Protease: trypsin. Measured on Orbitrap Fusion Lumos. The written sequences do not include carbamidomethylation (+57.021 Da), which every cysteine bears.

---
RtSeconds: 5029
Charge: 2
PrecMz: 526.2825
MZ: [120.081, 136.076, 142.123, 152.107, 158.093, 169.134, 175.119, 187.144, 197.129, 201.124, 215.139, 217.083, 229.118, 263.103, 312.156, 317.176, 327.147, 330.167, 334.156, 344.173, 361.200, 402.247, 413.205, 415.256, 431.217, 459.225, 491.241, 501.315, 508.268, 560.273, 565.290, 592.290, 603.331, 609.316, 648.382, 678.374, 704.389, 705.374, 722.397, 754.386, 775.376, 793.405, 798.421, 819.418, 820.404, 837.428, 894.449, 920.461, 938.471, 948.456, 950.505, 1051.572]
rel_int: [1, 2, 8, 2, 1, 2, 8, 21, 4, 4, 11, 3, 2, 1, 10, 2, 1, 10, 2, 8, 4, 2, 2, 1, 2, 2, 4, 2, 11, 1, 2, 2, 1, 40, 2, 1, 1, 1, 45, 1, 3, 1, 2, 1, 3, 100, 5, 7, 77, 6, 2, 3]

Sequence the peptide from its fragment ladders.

The precursor appears at m/z 526.2825 with charge 2+; its neutral mass is 1050.550 Da.

y series, C-terminal end first, starting from the mass of water plus a proton (19.018):
y1 175.119: +156.101 = R
y2 361.200: +186.081 = W
y3 508.268: +147.068 = F
y4 609.316: +101.048 = T
y5 722.397: +113.081 = L/I
y6 837.428: +115.031 = D
y7 938.471: +101.043 = T
The last y ion falls 113.09 short of MH+, which corresponds to L/I

Starting from a proton (1.007), the b series reads from the N-terminus:
b2 215.139: +214.132 = possibly L/I + T
b3 330.167: +115.028 = D

The peptide assignment is ITDITFWR, for which the calculated mass is 1050.550 Da. Telling L from I takes more than these masses.

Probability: 99%
Peak labels: 837.428 -> y6, 938.471 -> y7, 722.397 -> y5, 609.316 -> y4, 187.144 -> a2, 215.139 -> b2, 508.268 -> y3, 330.167 -> b3, 312.156 -> b3-H2O, 175.119 -> y1, 344.173 -> y2-NH3, 920.461 -> y7-H2O, 361.200 -> y2, 201.124 -> int(DI-CO), 197.129 -> b2-H2O, 491.241 -> y3-NH3, 820.404 -> y6-NH3, 217.083 -> int(TD), 592.290 -> y4-NH3, 334.156 -> int(FW), 229.118 -> int(DI), 431.217 -> int(TDIT), 819.418 -> y6-H2O, 120.081 -> immonium F, 704.389 -> y5-H2O, 158.093 -> y1-NH3, 705.374 -> y5-NH3